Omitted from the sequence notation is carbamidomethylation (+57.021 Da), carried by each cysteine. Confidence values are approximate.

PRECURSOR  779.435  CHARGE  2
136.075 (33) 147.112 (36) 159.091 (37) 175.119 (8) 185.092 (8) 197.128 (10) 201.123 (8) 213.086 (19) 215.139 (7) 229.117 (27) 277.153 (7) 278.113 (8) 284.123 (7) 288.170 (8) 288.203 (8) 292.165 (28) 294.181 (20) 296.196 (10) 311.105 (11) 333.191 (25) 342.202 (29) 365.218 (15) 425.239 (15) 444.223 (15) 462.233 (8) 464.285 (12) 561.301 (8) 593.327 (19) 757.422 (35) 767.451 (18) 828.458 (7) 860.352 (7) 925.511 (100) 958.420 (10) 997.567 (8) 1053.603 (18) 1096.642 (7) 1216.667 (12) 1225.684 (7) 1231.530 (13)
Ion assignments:
147.112,y1 +K
333.191,y2 +W
462.233,y3 +E
561.301,y4 +V
757.422,y6 +PV
828.458,y7 +A
925.511,y8 +P
1053.603,y9 +K
1216.667,y10 +Y
229.117,b2 +ID
342.202,b3 +I
997.567,b9
1096.642,b10 +V
1225.684,b11 +E
444.223,y3-18
201.123,a2
197.128,int PV
277.153,int IY
292.165,int YK
296.196,int PVV
365.218,int PAPV
425.239,int PVVE
464.285,int PAPVV
593.327,int PAPVVE
136.075,Y immonium
159.091,W immonium
Match: IDIYKPAPVVEWK
ID confidence: confident, 99%
Chemical formula: C76H116N16O19
Share of listed intensity explained: 78%
Bond coverage: 10 of 12
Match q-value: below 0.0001
Stretches of unproven order: I1-D2, P8-V9

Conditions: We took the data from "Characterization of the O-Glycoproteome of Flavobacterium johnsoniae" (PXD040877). Sample source (organism): Flavobacterium johnsoniae UW101. The enzyme used for digestion was trypsin. Recorded on Orbitrap Fusion Lumos.